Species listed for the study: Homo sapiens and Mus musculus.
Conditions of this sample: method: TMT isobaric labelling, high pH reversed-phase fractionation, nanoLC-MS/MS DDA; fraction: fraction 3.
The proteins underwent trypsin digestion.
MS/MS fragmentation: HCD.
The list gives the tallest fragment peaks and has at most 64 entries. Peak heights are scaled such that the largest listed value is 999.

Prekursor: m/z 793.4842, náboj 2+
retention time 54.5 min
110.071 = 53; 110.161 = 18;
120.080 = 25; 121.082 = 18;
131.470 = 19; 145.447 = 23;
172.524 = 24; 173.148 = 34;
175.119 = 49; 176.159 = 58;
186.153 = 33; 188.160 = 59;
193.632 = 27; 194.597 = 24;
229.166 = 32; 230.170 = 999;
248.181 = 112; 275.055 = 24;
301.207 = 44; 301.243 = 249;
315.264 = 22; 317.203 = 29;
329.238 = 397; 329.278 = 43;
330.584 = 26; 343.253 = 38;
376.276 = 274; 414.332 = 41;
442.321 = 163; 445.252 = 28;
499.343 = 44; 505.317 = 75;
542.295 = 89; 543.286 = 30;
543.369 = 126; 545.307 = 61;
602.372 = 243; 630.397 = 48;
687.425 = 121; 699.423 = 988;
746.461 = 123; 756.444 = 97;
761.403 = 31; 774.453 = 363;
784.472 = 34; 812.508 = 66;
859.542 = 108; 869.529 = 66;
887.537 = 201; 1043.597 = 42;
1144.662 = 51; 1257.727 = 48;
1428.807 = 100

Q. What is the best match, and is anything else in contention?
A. [TMT6plex]-VLTSGSLPPEK[TMT6plex] (confidence 0.99)

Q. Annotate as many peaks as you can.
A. 230.17 = cleaved tag, 301.24 = a1, 329.24 = b1, 376.28 = y1, 414.33 = a2, 442.32 = b2, 505.32 = y2, 543.37 = b3, 602.37 = y3, 630.40 = b4, 687.43 = b5, 699.42 = y4, 746.46 = a6, 756.44 = b6-H2O, 774.45 = b6, 784.47 = prec-H2O^2, 812.51 = y5, 859.54 = a7, 869.53 = b7-H2O, 887.54 = b7, 1043.60 = y8, 1257.73 = y10

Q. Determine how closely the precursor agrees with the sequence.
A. Since the calculated m/z is 793.4819, the error works out to +2.9 ppm.

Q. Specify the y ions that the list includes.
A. y1, y2, y3, y4, y5, y8 and y10.